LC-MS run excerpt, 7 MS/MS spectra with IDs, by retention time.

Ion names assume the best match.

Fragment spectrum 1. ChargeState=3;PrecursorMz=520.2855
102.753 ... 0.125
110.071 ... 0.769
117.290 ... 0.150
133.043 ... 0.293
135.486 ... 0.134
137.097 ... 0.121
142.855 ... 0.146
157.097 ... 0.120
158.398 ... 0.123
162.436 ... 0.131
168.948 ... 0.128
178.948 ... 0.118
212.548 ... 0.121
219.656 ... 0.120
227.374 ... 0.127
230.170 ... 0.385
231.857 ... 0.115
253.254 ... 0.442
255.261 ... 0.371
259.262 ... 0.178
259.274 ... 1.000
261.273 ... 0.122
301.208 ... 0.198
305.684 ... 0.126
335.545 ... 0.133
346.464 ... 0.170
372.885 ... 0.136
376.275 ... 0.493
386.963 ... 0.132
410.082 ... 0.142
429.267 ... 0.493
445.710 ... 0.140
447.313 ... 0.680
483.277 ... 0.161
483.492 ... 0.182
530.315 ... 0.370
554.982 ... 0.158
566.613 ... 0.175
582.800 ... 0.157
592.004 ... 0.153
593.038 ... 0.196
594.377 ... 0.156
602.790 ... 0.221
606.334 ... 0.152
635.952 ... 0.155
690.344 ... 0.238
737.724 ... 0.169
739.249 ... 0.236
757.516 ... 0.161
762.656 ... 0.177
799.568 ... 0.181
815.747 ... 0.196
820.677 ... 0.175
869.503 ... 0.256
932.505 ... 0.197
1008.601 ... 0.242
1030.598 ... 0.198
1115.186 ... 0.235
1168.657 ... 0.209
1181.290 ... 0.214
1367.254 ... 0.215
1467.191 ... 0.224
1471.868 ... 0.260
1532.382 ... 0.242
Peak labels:
H immonium	110.071
C(cam) immonium	133.043
tag ion	230.170
b1	301.208
y1	376.275
b2	429.267
y2	447.313
b3	530.315
b4	690.344
y6	869.503
Rank 1: [+229.1629]-AQTC[+57.0215]PSTHAK[+229.1629]
P(correct): 0.99
Precursor mass error: +0.5 ppm; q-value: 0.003

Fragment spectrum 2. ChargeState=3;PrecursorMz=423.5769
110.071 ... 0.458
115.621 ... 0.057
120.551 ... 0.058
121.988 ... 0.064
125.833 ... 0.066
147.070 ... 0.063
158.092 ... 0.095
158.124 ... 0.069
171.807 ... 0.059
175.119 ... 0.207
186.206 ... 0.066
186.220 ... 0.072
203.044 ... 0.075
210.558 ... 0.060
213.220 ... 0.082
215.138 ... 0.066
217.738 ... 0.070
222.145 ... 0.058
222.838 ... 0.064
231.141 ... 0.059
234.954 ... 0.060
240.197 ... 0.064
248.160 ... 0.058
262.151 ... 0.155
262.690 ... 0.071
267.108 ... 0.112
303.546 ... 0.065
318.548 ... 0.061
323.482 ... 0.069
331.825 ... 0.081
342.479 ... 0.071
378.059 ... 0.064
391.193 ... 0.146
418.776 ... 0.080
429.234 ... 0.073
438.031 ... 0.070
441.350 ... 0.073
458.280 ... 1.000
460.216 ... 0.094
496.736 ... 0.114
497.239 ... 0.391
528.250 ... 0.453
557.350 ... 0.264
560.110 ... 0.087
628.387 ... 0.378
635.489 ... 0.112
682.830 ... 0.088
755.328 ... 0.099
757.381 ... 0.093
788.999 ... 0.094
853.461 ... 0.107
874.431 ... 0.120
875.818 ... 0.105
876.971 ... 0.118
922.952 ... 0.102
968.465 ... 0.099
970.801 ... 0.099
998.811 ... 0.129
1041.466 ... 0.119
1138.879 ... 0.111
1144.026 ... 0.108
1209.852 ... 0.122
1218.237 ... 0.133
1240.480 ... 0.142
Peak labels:
H immonium	110.071
y1-NH3	158.092
y1	175.119
y2	262.151
y3	391.193
b2	458.280
y4	528.250
b3	557.350
b4	628.387
Rank 1: [+229.1629]-IDVAIHESR
P(correct): 0.99
Precursor mass error: +0.1 ppm; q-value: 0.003; Species: Mytilus galloprovincialis

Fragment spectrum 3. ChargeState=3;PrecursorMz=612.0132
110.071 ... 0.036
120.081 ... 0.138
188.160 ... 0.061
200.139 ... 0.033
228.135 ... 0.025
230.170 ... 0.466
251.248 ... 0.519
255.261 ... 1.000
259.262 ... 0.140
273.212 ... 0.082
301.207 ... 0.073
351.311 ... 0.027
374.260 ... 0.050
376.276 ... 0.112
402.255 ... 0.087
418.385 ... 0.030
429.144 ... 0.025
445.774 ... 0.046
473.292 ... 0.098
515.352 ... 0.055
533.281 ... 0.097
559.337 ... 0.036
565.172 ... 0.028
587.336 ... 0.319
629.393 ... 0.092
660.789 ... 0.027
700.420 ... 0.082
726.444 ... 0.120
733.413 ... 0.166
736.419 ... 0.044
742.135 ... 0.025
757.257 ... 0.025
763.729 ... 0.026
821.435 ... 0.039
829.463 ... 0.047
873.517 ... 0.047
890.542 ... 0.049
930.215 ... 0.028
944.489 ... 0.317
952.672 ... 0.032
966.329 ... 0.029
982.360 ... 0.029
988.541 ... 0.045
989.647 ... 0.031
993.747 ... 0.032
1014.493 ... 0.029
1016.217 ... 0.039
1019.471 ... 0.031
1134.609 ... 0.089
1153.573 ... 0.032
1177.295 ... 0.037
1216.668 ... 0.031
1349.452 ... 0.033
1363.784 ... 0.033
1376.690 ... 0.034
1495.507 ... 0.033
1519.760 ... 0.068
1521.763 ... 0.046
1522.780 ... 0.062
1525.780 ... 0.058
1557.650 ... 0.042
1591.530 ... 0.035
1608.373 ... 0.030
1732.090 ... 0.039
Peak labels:
F immonium	120.081
tag ion	230.170
a1	273.212
b1	301.207
a2	374.260
y1	376.276
b2	402.255
y5++	445.774
b3	473.292
y2-NH3	515.352
a4	559.337
b4	587.336
y3-NH3	629.393
b5	700.420
y4-NH3	726.444
b6	829.463
y5-NH3	873.517
y5	890.542
b7	944.489
y6-NH3	988.541
y7	1134.609
Rank 1: [+229.1629]-ATANIEDFPNRK[+229.1629]
P(correct): 0.99
Precursor mass error: +1.5 ppm; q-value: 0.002; Species: Mytilus galloprovincialis

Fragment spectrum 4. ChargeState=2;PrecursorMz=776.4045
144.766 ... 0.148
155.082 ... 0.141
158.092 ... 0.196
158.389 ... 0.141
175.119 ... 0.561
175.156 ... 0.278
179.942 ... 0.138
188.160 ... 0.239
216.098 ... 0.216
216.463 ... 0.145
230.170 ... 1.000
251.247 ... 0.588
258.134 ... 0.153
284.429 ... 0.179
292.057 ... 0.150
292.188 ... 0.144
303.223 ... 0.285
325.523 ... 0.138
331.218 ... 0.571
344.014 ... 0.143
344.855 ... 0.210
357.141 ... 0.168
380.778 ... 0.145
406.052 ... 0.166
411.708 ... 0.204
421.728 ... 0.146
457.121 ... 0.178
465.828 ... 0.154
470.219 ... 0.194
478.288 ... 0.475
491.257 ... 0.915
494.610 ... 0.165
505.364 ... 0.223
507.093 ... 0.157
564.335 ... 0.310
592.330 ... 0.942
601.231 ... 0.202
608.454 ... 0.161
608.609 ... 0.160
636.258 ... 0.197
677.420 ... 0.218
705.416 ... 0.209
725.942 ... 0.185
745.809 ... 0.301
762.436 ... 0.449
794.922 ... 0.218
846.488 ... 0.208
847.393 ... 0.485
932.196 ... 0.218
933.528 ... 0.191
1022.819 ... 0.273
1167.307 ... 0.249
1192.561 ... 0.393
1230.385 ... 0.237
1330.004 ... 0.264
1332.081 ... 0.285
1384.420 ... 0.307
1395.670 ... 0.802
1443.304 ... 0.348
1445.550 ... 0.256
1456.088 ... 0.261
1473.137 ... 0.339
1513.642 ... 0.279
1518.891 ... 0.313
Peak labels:
y1-NH3	158.092
y1	175.119
tag ion	230.170
a1	303.223
b1	331.218
GPSD internal	357.141
b2	478.288
y4	491.257
a3	564.335
b3	592.330
a4	677.420
b4	705.416
b5	762.436
y8	847.393
Rank 1: [+229.1629]-TFNIGPSDSQTR
P(correct): 0.99
Precursor mass error: +3.4 ppm; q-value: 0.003; Species: Mytilus galloprovincialis

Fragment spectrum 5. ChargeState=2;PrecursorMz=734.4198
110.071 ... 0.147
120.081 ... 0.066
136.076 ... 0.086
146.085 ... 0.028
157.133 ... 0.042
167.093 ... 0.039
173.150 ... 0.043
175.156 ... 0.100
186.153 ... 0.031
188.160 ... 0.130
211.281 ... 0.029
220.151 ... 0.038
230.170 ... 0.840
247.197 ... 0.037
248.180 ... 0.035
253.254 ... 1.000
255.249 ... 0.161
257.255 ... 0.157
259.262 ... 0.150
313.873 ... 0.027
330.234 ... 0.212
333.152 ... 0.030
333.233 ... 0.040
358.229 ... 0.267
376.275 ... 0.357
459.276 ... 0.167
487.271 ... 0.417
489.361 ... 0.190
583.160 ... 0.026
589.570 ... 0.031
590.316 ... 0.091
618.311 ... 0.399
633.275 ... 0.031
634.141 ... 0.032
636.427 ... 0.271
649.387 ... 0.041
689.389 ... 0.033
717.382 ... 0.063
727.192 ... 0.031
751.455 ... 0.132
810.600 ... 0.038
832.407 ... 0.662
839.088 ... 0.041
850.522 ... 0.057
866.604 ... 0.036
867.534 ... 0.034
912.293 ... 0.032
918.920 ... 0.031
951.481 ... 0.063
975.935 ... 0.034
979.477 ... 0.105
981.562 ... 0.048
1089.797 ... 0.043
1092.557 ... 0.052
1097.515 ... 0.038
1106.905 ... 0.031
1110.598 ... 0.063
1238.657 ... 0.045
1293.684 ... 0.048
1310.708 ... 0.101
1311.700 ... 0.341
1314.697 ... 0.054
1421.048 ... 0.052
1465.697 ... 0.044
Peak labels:
F immonium	120.081
tag ion	230.170
a1	330.234
b1	358.229
y1	376.275
a2	459.276
b2	487.271
y2	489.361
a3	590.316
b3	618.311
y3	636.427
a4	689.389
b4	717.382
y4	751.455
b5	832.407
y5	850.522
a6	951.481
b6	979.477
y6	981.562
b7	1092.557
y7	1110.598
Rank 1: [+229.1629]-QEMVDFLK[+229.1629]
P(correct): 0.99
Precursor mass error: +2.8 ppm; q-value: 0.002; Species: Mytilus galloprovincialis

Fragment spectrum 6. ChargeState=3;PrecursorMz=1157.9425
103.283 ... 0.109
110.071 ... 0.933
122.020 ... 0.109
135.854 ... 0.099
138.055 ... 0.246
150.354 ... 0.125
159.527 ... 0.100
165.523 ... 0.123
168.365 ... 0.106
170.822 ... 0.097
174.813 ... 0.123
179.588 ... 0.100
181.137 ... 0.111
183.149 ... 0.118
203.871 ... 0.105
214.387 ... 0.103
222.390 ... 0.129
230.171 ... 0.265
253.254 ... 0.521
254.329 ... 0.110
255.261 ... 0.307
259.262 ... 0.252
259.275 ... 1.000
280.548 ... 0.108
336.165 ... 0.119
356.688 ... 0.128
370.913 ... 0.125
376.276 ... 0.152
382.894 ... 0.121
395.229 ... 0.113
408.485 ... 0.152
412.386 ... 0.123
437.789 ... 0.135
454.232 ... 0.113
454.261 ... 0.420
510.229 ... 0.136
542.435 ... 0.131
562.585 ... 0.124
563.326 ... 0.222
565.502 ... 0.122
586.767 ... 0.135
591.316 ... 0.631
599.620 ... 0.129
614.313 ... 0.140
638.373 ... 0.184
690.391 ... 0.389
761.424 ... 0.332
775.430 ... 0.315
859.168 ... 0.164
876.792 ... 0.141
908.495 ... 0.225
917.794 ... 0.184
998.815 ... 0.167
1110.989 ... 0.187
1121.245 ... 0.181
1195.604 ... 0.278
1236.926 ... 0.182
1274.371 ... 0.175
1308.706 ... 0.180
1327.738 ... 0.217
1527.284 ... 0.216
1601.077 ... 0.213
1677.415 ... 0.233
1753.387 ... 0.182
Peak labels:
H immonium	110.071
tag ion	230.171
THP internal	336.165
y1	376.276
PIEN internal	454.232
b2	454.261
a3	563.326
b3	591.316
y3	638.373
b4	690.391
b5	761.424
y4	775.430
b6	908.495
b9	1195.604
b10	1308.706
Rank 1: [+229.1629]-SHHVAFSAELTHPIENIAAEEIAHFDK[+229.1629]
P(correct): 0.90
Precursor mass error: +2.0 ppm; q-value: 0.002

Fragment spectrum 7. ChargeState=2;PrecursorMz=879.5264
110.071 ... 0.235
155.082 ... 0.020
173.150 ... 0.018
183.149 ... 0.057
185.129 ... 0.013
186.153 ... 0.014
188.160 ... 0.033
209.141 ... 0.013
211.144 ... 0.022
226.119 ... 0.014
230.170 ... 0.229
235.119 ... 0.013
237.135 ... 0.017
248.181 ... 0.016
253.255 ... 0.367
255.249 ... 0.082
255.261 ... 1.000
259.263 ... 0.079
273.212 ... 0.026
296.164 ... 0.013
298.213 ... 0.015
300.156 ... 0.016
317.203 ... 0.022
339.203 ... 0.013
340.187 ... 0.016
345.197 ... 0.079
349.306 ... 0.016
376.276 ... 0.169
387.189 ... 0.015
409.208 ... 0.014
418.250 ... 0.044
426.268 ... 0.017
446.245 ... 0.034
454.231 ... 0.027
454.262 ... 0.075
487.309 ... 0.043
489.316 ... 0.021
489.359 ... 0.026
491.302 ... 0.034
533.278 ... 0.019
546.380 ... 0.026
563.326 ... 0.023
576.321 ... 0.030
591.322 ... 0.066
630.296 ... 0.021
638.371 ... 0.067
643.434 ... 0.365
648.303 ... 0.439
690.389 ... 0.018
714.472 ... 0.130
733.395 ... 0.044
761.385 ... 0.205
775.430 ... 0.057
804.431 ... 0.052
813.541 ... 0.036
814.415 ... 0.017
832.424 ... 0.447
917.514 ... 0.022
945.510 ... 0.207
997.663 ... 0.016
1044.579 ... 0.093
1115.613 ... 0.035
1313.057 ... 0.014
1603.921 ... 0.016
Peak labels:
PG internal	155.082
LA internal	185.129
APG internal	226.119
tag ion	230.170
LAI internal	298.213
DLA internal	300.156
a1	317.203
APGL internal	339.203
b1	345.197
y1	376.276
SDLA internal	387.189
a2	418.250
b2	446.245
y2	489.359
b3	533.278
y3	546.380
b4-H2O	630.296
y4	643.434
b4	648.303
y5	714.472
a5	733.395
b5	761.385
a6	804.431
y6	813.541
b6-H2O	814.415
b6	832.424
a7	917.514
b7	945.510
y8	997.663
b8	1044.579
b9	1115.613
Rank 1: [+229.1629]-DTSDLAIVAPGLK[+229.1629]
P(correct): 0.99
Precursor mass error: +2.4 ppm; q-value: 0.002; Species: Mytilus galloprovincialis

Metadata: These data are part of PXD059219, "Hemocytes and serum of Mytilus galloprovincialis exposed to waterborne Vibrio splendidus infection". Sample origin: Mytilus galloprovincialis. Enzyme used for proteolysis: trypsin. Instrument = LTQ Orbitrap Elite.